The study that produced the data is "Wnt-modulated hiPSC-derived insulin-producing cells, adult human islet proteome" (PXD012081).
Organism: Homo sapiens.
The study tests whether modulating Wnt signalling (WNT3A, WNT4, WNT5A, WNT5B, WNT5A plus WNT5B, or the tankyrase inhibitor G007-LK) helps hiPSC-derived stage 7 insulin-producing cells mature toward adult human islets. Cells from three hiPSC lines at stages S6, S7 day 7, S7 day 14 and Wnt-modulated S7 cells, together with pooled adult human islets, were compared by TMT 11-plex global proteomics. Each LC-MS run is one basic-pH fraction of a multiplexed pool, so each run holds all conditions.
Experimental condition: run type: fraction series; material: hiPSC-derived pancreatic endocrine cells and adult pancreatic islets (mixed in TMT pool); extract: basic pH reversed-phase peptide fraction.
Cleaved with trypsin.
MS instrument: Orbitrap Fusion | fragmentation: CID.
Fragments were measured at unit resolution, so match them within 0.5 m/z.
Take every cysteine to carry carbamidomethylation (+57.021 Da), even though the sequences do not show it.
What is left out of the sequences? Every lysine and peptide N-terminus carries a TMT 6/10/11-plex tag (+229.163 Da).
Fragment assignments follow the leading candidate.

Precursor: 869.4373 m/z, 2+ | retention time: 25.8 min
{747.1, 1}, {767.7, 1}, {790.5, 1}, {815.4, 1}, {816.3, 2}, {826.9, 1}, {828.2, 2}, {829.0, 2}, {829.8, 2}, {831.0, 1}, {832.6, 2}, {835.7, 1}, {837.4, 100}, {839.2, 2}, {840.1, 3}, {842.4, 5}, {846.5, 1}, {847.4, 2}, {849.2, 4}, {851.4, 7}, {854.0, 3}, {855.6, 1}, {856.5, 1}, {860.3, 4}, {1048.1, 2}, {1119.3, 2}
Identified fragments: [(860.3, "p-H2O++"), (1048.1, "y11+")]
Ranking:
1. M(+15.99)ELAGSNTTASSPAR - 0.90
Mass error: +2.0 ppm
Matched intensity: 4%
Bonds covered: 1 of 14
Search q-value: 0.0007
Organism: Homo sapiens
Residues whose order the peaks leave open: M1-A4, G5-R15